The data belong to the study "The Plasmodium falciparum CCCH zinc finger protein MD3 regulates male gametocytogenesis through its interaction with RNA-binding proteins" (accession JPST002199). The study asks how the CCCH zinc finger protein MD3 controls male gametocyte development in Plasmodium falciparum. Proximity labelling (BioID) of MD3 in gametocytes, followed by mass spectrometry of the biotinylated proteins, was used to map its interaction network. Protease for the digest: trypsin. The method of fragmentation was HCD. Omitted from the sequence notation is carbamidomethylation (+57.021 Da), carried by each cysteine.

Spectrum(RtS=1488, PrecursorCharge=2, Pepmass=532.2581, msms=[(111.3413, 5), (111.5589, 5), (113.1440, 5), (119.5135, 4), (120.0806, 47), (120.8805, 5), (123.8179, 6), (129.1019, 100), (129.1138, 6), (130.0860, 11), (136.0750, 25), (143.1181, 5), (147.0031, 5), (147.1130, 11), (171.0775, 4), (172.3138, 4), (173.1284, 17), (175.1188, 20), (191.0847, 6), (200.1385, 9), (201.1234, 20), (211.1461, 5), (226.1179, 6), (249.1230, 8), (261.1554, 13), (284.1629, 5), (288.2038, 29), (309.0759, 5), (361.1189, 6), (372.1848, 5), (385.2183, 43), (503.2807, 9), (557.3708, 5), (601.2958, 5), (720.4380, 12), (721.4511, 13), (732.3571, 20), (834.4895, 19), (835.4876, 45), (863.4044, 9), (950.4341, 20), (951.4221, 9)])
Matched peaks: 147.1130 y1, 261.1554 y2, 503.2807 y4, 732.3571 y6, 863.4044 y7, 950.4341 y8, 201.1234 b2, 129.1019 y1-H2O, 130.0860 y1-NH3, 372.1848 y3-H2O, 173.1284 a2, 361.1189 internal-MND
Peptide: LSMNDLENK (prob. 99%)
Modifications: none; Elemental formula: C43H74N12O17S; Calculated monoisotopic mass: 1062.5016 Da; Precursor mass error: +0.1 ppm; Matched intensity: 39%; Observed mass: 1062.502 Da